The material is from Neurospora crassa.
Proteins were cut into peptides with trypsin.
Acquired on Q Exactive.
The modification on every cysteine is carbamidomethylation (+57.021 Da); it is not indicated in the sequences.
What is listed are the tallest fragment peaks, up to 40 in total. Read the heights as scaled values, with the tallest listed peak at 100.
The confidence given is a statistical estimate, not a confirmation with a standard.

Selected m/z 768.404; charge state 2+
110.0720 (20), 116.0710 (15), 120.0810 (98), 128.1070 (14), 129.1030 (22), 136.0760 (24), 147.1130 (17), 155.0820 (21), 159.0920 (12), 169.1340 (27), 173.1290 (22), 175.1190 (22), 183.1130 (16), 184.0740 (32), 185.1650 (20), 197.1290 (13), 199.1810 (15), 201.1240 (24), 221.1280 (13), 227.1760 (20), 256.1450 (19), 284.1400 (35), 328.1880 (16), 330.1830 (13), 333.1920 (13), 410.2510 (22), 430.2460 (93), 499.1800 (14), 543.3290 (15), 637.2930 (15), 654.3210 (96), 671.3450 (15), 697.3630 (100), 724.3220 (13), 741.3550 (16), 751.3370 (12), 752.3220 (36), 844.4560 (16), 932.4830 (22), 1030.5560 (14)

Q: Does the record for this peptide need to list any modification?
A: Negative.

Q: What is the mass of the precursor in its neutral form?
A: The neutral mass is 1534.793 Da, from (m/z − 1.00728) × 2.

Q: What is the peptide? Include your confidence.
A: VTFSASVSDVLPWK 0.90

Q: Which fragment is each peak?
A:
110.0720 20 unknown
116.0710 15 unknown
120.0810 98 immonium F
128.1070 14 unknown
129.1030 22 y1-H2O+
136.0760 24 unknown
147.1130 17 y1+
155.0820 21 unknown
159.0920 12 immonium W
169.1340 27 unknown
173.1290 22 a2+
175.1190 22 unknown
183.1130 16 b2-H2O+
184.0740 32 unknown
185.1650 20 unknown
197.1290 13 unknown
199.1810 15 unknown
201.1240 24 b2+
221.1280 13 unknown
227.1760 20 unknown
256.1450 19 unknown
284.1400 35 unknown
328.1880 16 DVL internal
330.1830 13 b3-H2O+
333.1920 13 y2+
410.2510 22 unknown
430.2460 93 y3+
499.1800 14 unknown
543.3290 15 y4+
637.2930 15 unknown
654.3210 96 unknown
671.3450 15 unknown
697.3630 100 unknown
724.3220 13 unknown
741.3550 16 unknown
751.3370 12 unknown
752.3220 36 unknown
844.4560 16 y7+
932.4830 22 unknown
1030.5560 14 y9+

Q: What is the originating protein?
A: Cytochrome-c oxidase assembly protein (NCU01657, Q1K4Y9), residues 188 to 201.

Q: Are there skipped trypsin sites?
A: No missed cleavages.

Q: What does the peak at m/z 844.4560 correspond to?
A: Peak m/z 844.4560 -> y7+: the last 7 residues (SDVLPWK), charge 1+.